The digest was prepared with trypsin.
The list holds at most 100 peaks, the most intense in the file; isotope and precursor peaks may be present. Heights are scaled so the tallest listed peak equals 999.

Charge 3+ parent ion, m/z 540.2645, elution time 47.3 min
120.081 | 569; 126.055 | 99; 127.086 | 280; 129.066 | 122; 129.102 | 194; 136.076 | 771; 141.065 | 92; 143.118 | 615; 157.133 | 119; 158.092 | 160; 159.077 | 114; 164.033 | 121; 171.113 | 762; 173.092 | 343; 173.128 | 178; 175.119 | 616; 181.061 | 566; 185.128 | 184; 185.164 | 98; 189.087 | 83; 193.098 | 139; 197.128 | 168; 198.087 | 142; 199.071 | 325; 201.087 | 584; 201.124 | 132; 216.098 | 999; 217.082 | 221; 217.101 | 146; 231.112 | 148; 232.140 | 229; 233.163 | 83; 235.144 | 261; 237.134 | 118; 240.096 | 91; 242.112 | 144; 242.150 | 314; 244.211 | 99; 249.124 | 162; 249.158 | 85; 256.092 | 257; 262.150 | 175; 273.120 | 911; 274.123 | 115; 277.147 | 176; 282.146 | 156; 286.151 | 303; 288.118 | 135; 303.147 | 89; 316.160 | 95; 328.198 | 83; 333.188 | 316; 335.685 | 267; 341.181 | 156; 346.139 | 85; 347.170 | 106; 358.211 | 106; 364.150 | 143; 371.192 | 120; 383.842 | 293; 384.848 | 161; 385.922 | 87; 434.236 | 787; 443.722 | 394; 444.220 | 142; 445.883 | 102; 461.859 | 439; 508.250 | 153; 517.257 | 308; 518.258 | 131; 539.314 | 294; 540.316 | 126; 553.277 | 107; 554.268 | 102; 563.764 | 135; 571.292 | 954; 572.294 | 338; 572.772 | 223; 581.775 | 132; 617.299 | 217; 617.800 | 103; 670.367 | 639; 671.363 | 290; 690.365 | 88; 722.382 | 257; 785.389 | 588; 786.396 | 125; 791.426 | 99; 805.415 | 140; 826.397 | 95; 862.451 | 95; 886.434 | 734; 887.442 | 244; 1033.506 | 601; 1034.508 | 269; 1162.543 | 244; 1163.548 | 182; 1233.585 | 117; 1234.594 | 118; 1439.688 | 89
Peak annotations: 175.119 y1+, 262.150 y2+, 333.188 y3+, 434.236 y4+, 571.292 y5+, 286.151 y5++, 670.367 y6+, 335.685 y6++, 785.389 y7+, 886.434 y8+, 443.722 y8++, 1033.506 y9+, 517.257 y9++, 1162.543 y10+, 581.775 y10++, 1233.585 y11+, 617.299 y11++, 216.098 b2+, 273.120 b3+, 158.092 y1-NH3+, 316.160 y3-NH3+, 554.268 y5-NH3+, 277.147 y5-H2O++, 508.250 y9-H2O++, 572.772 y10-H2O++, 198.087 b2-H2O+, 199.071 b2-NH3+, 256.092 b3-NH3+, 141.065 internal AS-H2O, 143.118 internal GL-CO, 157.133 internal LA-CO, 159.077 internal AS, 171.113 internal GL, 173.092 internal TA, 185.128 internal LA, 189.087 internal TD-CO, 201.087 internal AE, 217.082 internal TD, 231.112 internal FT-H2O, 237.134 internal VH, 242.150 internal GLA, 249.124 internal FT, 346.139 internal FTD-H2O, 364.150 internal FTD, 371.192 internal GLAE, 120.081 F immonium, 217.101 b2+ 13C, 274.123 b3+ 13C, 444.220 y8++ 13C, 572.294 y5+ 13C, 617.800 y11++ 13C, 786.396 y7+ 13C, 887.442 y8+ 13C, 1034.508 y9+ 13C, 1163.548 y10+ 13C, 1234.594 y11+ 13C
Assignment: SQGLAEFTDVHTASR
Confidence in the match: confident, 99%
Competing matches: -
Mods: none | Chemical formula: C68H107N21O25 | Error: -1.9 ppm | Matched intensity: 69% | Backbone bonds with an ion: 13 of 14 | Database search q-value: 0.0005 | Protein match: RRM domain-containing protein (PTSG_05929, F2UD70) | Organism: Salpingoeca rosetta